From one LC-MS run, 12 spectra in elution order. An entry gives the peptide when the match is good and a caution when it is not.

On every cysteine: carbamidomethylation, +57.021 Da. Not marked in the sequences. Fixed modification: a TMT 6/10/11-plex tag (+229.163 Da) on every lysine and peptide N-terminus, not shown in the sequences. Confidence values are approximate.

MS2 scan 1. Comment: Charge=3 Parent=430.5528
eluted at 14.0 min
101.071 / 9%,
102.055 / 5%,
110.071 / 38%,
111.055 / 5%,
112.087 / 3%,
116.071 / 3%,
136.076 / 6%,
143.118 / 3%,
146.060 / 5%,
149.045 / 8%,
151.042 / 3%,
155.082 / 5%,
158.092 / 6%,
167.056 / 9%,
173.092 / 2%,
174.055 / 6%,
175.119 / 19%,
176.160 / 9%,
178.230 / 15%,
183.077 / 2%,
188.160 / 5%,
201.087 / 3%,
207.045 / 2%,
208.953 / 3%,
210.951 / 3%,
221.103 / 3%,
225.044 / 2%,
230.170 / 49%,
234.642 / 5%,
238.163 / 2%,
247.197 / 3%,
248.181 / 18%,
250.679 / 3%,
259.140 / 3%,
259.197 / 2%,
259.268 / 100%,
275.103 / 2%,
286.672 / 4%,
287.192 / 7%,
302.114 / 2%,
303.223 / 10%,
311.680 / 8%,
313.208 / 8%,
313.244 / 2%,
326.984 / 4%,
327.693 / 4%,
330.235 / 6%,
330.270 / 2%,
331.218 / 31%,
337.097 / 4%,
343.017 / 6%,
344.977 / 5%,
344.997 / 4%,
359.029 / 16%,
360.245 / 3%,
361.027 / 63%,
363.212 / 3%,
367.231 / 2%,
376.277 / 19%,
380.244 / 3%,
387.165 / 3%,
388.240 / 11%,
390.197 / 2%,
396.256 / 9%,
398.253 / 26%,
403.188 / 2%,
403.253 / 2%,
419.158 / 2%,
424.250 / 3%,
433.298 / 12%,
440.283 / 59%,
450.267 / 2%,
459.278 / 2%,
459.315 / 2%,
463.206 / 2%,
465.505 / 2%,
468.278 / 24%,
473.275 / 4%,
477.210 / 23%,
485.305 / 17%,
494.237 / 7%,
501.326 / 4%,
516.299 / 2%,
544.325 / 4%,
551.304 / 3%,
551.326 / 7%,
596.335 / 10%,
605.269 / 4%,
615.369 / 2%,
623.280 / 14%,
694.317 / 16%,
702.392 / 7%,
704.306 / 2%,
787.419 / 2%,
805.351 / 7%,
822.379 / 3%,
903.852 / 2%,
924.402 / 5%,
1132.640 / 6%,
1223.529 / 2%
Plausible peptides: {"THQAEW(+31.99)TR": "90%"}
Observed mass: 1288.637 Da
Order taken from the database: W6-T7
Matched peaks:
101.071,immonium Q
102.055,immonium E
110.071,immonium H
112.087,immonium R-17
158.092,y1-17
175.119,y1
230.170,cleaved tag
234.642,b2(2+)
259.140,y2-17
303.223,a1
331.218,b1
390.197,b5-17(2+)
419.158,int(AEW(+31.99))
440.283,a2
450.267,b2-18
468.278,b2
477.210,y3-17
494.237,y3
596.335,b3
605.269,y4-18
623.280,y4
694.317,y5
805.351,y6-17
822.379,y6

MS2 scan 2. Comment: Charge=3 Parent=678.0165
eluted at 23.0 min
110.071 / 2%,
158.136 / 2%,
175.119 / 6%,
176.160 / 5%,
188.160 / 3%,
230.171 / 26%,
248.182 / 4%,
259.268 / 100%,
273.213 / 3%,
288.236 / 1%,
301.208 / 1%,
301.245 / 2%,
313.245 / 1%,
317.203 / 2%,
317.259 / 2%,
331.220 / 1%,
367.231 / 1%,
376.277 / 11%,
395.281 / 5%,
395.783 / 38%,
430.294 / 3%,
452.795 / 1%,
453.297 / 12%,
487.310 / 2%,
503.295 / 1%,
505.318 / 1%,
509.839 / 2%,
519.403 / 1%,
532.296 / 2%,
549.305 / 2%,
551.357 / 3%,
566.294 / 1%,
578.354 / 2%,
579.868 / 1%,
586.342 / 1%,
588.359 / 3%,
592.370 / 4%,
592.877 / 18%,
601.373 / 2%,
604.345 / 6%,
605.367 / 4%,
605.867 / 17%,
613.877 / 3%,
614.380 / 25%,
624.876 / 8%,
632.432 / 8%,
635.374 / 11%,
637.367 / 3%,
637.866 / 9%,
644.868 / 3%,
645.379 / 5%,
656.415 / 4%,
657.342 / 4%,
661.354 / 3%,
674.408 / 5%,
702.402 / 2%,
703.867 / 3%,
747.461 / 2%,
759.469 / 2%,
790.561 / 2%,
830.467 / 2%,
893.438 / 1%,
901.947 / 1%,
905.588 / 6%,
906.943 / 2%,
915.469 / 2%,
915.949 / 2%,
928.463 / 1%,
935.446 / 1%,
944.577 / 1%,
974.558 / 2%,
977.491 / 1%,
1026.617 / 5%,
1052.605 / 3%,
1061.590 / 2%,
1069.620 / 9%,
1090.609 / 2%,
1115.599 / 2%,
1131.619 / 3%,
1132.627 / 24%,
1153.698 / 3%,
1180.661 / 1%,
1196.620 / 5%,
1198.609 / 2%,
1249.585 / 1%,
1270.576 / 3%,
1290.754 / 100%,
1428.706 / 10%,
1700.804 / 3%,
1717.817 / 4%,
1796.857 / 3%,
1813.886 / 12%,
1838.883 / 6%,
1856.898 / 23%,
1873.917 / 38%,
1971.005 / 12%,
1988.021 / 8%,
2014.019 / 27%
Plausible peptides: {"TSGKNESEDTLTNR plus a sodium ion in place of a proton (+21.982 Da), site not determined": "40%"}
Observed mass: 2031.028 Da
Matched peaks:
175.119,y1
230.171,cleaved tag
331.220,b1
503.295,y4
549.305,b6(2+)
604.345,y5
657.342,b8(2+)
935.446,y8
1428.706,b9

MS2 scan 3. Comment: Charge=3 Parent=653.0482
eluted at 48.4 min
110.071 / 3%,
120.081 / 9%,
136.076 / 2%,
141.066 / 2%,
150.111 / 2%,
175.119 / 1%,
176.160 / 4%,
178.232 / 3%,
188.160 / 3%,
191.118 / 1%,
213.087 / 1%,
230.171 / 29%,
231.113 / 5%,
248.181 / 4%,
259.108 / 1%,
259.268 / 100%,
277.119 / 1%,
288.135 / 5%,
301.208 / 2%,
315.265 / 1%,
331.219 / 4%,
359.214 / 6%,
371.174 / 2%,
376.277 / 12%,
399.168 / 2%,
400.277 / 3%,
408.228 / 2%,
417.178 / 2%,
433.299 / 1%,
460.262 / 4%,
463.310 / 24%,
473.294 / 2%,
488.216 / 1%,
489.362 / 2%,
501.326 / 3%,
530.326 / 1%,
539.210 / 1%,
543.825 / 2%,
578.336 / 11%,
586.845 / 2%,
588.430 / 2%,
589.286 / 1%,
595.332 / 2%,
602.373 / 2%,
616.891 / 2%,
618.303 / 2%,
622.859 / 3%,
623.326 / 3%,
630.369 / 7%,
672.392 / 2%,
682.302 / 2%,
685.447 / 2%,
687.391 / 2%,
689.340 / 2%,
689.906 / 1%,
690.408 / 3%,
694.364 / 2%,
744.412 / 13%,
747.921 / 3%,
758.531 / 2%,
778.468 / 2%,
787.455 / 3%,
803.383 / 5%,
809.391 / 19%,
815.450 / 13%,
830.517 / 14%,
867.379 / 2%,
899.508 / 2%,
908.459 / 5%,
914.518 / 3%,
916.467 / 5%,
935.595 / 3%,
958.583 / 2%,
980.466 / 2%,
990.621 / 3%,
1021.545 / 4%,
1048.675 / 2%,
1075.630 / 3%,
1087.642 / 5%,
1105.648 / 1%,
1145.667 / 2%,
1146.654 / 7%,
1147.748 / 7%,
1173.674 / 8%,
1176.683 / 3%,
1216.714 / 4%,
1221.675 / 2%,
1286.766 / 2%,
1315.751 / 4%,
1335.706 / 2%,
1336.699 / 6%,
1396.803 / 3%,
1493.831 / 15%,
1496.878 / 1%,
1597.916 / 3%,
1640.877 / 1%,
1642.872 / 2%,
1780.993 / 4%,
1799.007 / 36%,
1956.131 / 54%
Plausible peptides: {"ETYADVIKN(+0.98)SK picked at isotope +1": "90%"}
Observed mass: 1956.123 Da (M+1 peak)
Order taken from the database: none
Matched peaks:
136.076,immonium Y
230.171,cleaved tag
331.219,a1
359.214,b1
376.277,y1
460.262,b2
463.310,y2
578.336,y3
595.332,a3
623.326,b3
685.447,int(DVIK)
689.906,b8(2+)
690.408,b8(2+)+i
694.364,b4
809.391,b5
908.459,b6
935.595,y4
1021.545,b7
1048.675,y5
1147.748,y6
1493.831,b9
1496.878,y9
1597.916,y10
1956.131,parent

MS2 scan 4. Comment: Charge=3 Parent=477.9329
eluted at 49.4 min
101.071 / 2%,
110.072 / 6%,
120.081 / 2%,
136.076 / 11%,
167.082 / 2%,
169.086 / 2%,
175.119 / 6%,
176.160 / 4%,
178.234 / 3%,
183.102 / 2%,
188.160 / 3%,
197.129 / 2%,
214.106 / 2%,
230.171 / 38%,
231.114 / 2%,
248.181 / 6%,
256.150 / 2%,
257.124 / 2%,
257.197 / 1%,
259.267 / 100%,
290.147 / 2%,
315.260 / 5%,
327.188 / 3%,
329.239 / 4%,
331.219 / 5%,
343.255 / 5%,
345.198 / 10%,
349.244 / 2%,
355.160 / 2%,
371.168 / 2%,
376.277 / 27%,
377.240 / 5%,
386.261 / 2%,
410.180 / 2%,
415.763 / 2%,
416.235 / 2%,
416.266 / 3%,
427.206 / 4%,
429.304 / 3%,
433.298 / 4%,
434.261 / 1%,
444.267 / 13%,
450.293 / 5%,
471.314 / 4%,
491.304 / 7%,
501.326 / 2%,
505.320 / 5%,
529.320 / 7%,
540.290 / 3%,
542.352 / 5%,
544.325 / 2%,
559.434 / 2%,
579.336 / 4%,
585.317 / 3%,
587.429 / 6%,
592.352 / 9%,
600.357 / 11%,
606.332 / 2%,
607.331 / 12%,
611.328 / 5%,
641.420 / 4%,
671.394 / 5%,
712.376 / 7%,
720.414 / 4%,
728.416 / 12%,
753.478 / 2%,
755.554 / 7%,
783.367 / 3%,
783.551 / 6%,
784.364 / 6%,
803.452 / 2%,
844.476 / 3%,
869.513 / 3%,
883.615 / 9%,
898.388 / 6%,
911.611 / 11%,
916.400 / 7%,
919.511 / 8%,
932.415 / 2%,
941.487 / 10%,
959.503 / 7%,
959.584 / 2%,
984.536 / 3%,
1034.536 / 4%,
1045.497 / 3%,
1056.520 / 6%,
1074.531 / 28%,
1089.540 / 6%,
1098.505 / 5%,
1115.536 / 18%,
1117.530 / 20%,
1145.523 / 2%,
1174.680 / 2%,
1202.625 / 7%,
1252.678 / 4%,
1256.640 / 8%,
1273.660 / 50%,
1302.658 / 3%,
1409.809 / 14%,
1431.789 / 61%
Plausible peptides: {"N(+0.98)VYLTALHDR": "90%"}
Observed mass: 1430.777 Da
Order taken from the database: none
Matched peaks:
110.072,immonium H
136.076,immonium Y
175.119,y1
214.106,y3(2+)
230.171,cleaved tag
290.147,y2
345.198,b1
410.180,y3-17
427.206,y3
444.267,b2
540.290,y4
579.336,a3
607.331,b3
611.328,y5
712.376,y6
720.414,b4
803.452,b5-18
1431.789,parent

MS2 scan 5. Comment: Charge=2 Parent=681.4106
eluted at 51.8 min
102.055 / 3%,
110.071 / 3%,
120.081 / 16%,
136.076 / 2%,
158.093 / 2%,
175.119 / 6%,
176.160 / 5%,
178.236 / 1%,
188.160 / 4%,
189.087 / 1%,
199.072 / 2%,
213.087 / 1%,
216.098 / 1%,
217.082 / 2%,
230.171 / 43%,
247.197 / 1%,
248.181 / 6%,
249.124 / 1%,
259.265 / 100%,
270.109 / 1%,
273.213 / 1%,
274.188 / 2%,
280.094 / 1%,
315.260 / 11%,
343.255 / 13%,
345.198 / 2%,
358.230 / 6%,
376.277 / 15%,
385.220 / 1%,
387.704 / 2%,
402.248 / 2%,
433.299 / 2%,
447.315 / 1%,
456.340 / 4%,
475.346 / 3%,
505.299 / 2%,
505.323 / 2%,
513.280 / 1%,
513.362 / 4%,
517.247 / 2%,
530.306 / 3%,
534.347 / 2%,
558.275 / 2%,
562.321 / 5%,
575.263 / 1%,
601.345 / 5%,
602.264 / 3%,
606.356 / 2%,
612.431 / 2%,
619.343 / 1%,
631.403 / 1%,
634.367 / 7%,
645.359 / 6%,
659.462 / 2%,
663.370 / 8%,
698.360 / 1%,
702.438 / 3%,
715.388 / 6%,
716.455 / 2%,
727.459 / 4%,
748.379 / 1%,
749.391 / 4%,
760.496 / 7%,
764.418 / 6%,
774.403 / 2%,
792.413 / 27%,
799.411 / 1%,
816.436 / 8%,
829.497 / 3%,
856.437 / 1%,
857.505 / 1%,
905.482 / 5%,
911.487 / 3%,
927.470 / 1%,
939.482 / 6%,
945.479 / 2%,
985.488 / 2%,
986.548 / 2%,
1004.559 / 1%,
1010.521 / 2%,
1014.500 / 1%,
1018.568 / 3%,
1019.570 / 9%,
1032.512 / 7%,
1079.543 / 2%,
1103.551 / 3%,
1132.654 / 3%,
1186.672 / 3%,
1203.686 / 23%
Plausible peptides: {"IIGVDEEK picked at isotope +1": "99%"}
Observed mass: 1360.807 Da (M+1 peak)
Order taken from the database: none
Matched peaks:
102.055,immonium E
230.171,cleaved tag
315.260,a1
343.255,b1
376.277,y1
456.340,b2
505.323,y2
513.362,b3
612.431,b4
634.367,y3
727.459,b5
749.391,y4
905.482,y6
1018.568,y7
1019.570,y7+i

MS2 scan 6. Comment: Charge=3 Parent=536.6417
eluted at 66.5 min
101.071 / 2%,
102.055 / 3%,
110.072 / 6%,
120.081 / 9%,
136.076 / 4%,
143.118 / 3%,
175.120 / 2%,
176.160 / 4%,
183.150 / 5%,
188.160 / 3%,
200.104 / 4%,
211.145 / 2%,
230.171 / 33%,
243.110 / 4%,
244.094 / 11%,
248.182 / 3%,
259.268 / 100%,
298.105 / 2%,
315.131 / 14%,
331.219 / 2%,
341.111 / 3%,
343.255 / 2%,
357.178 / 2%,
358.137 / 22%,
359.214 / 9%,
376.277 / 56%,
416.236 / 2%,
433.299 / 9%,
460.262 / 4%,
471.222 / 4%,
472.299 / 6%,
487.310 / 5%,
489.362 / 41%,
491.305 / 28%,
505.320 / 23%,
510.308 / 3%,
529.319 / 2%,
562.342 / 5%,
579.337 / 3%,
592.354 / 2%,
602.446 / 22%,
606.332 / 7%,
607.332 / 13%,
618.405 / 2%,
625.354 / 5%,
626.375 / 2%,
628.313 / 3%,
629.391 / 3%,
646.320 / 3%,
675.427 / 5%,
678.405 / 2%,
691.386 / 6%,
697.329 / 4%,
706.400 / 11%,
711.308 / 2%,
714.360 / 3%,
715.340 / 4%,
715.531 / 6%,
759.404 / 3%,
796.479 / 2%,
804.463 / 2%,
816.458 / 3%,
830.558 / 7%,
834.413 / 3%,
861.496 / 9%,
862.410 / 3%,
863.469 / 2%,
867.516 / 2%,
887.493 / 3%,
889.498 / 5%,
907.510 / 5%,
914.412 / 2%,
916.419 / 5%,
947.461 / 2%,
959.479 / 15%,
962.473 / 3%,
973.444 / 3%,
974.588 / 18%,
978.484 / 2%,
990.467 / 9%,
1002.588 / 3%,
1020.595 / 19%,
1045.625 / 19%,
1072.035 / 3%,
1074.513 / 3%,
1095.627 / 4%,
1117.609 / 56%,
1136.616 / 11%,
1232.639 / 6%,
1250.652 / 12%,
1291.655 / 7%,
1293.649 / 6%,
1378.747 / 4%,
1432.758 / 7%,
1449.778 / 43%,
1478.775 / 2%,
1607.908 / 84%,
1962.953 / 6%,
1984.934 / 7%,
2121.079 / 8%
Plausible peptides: {"ETFVPLEEGK picked at isotope +1": "90%"}
Observed mass: 1606.903 Da (M+1 peak)
Order taken from the database: none
Matched peaks:
102.055,immonium E
120.081,immonium F
230.171,cleaved tag
331.219,a1
359.214,b1
376.277,y1
433.299,y2
460.262,b2
562.342,y3
579.337,a3
607.332,b3
678.405,a4
691.386,y4
706.400,b4
804.463,y5

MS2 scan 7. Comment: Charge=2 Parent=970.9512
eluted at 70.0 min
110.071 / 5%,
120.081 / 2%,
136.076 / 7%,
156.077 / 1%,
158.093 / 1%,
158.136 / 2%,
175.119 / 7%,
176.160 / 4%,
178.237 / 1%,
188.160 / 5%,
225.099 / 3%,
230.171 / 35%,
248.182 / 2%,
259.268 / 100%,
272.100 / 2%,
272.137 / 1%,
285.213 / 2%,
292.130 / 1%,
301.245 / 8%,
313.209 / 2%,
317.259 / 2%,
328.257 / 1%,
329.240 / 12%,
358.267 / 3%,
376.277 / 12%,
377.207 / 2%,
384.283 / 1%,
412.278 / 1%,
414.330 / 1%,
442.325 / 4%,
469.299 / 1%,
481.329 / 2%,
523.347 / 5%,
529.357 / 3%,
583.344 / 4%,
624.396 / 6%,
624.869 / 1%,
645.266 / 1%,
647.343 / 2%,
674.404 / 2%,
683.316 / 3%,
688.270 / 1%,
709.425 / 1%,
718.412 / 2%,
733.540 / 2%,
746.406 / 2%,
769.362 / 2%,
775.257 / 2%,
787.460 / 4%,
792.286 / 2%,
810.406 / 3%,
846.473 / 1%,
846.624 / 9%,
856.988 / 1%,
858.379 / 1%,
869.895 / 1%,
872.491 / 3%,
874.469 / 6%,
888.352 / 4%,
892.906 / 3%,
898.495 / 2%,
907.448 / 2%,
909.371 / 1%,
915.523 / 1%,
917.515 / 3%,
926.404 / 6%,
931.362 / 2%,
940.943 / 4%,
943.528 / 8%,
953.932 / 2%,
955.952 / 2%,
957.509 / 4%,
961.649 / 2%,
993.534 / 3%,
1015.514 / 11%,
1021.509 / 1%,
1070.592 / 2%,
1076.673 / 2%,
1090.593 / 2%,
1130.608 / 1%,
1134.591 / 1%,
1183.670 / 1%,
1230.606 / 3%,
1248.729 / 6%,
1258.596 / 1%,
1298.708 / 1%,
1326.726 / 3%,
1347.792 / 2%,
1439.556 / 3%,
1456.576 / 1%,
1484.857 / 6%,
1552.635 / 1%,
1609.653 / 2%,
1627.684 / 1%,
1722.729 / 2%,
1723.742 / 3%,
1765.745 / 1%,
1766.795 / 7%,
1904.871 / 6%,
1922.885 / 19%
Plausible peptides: {"VISWYDNESGYSNR with a sodium ion in place of a proton (+21.982 Da) (unlocalised)": "40%"}
Observed mass: 1939.888 Da
Matched peaks:
136.076,immonium Y
158.093,y1-17
175.119,y1
230.171,cleaved tag
272.137,y2-17
301.245,a1
329.240,b1
414.330,a2
442.325,b2
529.357,b3
683.316,y6
909.371,y8-17
926.404,y8
1015.514,b6
1230.606,a8
1258.596,b8
1766.795,b13

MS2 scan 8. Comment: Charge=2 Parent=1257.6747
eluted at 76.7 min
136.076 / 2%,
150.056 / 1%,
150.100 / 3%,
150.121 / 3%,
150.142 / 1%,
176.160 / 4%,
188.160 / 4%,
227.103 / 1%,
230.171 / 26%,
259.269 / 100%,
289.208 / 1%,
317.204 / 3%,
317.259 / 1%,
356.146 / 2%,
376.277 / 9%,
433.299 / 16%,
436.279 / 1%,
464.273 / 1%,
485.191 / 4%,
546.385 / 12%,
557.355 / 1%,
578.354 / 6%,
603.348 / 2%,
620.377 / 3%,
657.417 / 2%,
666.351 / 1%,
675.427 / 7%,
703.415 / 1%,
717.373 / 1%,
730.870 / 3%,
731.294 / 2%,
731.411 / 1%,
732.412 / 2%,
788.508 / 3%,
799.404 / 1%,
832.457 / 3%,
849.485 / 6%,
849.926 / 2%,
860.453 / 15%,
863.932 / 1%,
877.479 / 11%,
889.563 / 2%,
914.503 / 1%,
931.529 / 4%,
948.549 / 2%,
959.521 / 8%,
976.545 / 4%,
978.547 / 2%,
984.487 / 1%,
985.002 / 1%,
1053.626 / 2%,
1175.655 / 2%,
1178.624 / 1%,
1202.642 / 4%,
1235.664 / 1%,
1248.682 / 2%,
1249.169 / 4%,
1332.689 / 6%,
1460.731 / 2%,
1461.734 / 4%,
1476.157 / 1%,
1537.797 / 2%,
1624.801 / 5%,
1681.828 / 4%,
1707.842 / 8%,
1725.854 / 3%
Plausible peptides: {"SFRQEVPEEEYTIELGK picked at isotope +2": "99%"}
Observed mass: 2513.335 Da (M+2 peak)
Order taken from the database: Q4-E5, P7-E8
Matched peaks:
136.076,immonium Y
230.171,cleaved tag
289.208,a1
317.204,b1
356.146,int(PEE)
376.277,y1
433.299,y2
436.279,a2
464.273,b2
485.191,int(PEEE)
546.385,y3
603.348,b3-17
620.377,b3
657.417,y4-18
666.351,b9(2+)
675.427,y4
730.870,b10(2+)
731.411,b4-17
732.412,b4-17+i
788.508,y5
849.485,a5
860.453,b5-17
877.479,b5
889.563,y6
948.549,a6
959.521,b6-17
976.545,b6
1202.642,b8
1460.731,b10
1461.734,b10+i

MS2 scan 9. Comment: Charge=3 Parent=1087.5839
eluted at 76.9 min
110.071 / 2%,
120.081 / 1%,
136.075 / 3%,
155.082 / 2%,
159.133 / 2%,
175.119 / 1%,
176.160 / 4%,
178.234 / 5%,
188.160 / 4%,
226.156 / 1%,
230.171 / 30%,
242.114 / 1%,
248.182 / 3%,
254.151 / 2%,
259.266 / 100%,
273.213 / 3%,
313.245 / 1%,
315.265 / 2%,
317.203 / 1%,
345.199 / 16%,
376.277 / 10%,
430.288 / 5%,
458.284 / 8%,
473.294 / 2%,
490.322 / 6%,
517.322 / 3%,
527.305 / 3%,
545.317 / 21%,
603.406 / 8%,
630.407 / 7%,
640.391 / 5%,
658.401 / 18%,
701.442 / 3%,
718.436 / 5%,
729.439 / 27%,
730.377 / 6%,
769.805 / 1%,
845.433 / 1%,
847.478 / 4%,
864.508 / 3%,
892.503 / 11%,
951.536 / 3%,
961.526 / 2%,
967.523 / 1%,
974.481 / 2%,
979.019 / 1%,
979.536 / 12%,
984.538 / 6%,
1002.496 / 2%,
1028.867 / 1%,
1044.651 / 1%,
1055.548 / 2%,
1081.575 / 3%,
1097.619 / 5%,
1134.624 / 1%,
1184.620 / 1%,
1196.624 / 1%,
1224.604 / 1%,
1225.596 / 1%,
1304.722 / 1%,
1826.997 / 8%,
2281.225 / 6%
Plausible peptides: {"DLSLAYSPGVAEPCKDIHEDINK picked at isotope +2": "99%"}
Observed mass: 3259.730 Da (M+2 peak)
Order taken from the database: P8-E12, P13-D16
Matched peaks:
110.071,immonium H
136.075,immonium Y
155.082,int(PG)
230.171,cleaved tag
242.114,int(SPG)
254.151,int(PGV)
317.203,a1
345.199,b1
376.277,y1
430.288,a2
458.284,b2
473.294,y2-17
490.322,y2
517.322,a3
527.305,b3-18
545.317,b3
603.406,y3
630.407,a4
640.391,b4-18
658.401,b4
701.442,a5
718.436,y4
729.439,b5
730.377,int(PCKD)
847.478,y5
864.508,a6
892.503,b6
951.536,a7
961.526,b7-18
979.536,b7
984.538,y6
1081.575,b16(2+)
1097.619,y7
1826.997,y11

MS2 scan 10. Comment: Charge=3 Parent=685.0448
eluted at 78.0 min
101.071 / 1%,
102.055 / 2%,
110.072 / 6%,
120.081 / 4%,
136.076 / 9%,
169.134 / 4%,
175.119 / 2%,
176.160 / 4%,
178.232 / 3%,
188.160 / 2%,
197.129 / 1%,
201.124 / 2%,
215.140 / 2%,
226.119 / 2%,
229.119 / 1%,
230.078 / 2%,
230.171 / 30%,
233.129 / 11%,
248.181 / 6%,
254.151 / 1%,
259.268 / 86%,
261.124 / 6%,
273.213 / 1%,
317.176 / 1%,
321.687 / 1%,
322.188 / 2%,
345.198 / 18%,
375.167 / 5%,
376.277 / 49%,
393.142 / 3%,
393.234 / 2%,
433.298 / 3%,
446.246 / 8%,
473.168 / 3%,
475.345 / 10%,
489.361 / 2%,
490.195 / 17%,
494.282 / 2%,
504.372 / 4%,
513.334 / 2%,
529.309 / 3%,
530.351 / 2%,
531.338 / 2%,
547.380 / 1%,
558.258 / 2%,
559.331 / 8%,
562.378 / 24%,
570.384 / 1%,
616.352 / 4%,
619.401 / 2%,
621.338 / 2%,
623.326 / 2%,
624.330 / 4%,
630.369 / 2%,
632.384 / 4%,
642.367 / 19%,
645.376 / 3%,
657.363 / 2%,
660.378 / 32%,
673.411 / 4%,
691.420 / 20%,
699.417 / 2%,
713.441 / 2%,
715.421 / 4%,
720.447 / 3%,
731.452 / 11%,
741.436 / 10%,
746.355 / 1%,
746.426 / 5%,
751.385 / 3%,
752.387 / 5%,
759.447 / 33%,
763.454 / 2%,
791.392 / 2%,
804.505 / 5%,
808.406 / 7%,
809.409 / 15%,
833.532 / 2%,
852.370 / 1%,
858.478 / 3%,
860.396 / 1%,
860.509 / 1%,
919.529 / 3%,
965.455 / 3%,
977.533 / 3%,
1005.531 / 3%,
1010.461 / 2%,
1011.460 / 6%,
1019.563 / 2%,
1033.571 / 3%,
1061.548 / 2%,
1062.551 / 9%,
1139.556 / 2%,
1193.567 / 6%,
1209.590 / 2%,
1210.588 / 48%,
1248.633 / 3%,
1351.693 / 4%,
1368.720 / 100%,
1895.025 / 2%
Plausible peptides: {"N(+0.98)TITVPYNDLESVK picked at isotope +1": "90%"}
Observed mass: 2052.113 Da (M+1 peak)
Order taken from the database: P6-Y7
Matched peaks:
102.055,immonium E
136.076,immonium Y
230.171,cleaved tag
345.198,b1
375.167,int(PYN)
376.277,y1
393.142,int(YND)
446.246,b2
475.345,y2
490.195,int(PYND)
531.338,a3
559.331,b3
562.378,y3
632.384,a4
642.367,b4-18
660.378,b4
673.411,y4-18
691.420,y4
731.452,a5
741.436,b5-18
759.447,b5
804.505,y5
919.529,y6
1019.563,b7
1033.571,y7
1248.633,b9

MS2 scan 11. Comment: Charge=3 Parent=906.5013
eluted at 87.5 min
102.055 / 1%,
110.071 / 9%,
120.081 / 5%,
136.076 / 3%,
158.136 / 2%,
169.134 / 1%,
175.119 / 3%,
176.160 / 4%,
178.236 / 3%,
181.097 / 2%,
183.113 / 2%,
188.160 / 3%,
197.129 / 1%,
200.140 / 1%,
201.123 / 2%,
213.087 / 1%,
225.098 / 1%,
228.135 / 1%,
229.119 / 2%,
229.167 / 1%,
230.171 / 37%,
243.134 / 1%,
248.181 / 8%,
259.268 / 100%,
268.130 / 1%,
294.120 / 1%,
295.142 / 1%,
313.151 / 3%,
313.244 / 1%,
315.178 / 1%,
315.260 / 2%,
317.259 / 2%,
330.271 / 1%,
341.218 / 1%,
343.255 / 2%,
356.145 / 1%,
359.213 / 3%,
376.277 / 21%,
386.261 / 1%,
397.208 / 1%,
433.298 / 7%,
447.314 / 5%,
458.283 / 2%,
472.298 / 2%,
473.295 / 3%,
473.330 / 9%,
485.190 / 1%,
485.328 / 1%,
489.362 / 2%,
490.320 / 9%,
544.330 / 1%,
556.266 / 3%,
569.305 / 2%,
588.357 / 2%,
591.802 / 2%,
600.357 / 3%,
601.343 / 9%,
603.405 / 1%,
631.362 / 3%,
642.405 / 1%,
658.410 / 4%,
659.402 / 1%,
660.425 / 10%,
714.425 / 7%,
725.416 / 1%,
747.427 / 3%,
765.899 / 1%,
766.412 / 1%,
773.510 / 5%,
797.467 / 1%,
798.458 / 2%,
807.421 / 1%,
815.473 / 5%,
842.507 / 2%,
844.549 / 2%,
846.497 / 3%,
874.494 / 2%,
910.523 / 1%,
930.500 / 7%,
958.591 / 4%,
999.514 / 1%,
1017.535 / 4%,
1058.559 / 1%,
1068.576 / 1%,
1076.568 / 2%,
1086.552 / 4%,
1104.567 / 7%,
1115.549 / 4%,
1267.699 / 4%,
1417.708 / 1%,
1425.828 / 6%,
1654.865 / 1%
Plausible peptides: {"ELEITN(+0.98)SSPTNIEVNALGINK picked at isotope +2": "90%"}
Observed mass: 2716.482 Da (M+2 peak)
Order taken from the database: P9-V14
Matched peaks:
102.055,immonium E
230.171,cleaved tag
295.142,int(PTN-18)
313.151,int(PTN)
359.213,b1
376.277,y1
472.298,b2
473.295,y2-17
490.320,y2
601.343,b3
603.405,y3
660.425,y4
714.425,b4
773.510,y5
797.467,b5-18
815.473,b5
844.549,y6
930.500,b6
958.591,y7
999.514,b7-18
1017.535,b7
1076.568,a8
1086.552,b8-18
1104.567,b8

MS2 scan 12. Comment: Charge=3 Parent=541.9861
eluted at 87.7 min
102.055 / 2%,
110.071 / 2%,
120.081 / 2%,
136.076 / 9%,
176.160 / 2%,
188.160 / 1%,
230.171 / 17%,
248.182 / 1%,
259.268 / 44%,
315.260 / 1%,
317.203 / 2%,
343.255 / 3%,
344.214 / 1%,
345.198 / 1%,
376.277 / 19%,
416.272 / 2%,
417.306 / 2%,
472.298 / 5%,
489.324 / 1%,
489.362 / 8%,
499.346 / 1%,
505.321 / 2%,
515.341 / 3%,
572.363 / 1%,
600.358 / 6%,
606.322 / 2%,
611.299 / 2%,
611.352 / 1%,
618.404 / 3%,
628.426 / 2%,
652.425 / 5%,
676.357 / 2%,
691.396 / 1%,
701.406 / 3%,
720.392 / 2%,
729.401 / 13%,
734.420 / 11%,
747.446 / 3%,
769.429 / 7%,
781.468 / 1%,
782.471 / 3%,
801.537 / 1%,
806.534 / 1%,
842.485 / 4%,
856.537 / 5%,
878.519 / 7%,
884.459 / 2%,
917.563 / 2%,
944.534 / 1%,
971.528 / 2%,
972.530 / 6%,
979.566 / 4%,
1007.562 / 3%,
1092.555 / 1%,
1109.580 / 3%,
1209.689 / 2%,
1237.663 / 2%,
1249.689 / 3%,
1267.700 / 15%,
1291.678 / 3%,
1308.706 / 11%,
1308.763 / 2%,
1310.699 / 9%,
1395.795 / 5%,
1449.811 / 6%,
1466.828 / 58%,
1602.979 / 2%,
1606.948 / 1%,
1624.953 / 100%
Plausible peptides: {"LEQELEYLK picked at isotope +1": "99%"}
Observed mass: 1622.936 Da (M+1 peak)
Order taken from the database: none
Matched peaks:
102.055,immonium E
136.076,immonium Y
230.171,cleaved tag
315.260,a1
343.255,b1
376.277,y1
472.298,b2
489.362,y2
572.363,a3
600.358,b3
652.425,y3
701.406,a4
729.401,b4
781.468,y4
782.471,y4+i
842.485,b5
971.528,b6
972.530,b6+i

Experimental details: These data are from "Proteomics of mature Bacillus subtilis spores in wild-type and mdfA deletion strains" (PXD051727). The sample originates from Bacillus subtilis PY79. Sample details: strain: PY79; material: mature spores; extract: high pH reversed-phase peptide fraction; fraction: 3. Digestion enzyme: trypsin. Instrument of acquisition: Orbitrap Fusion.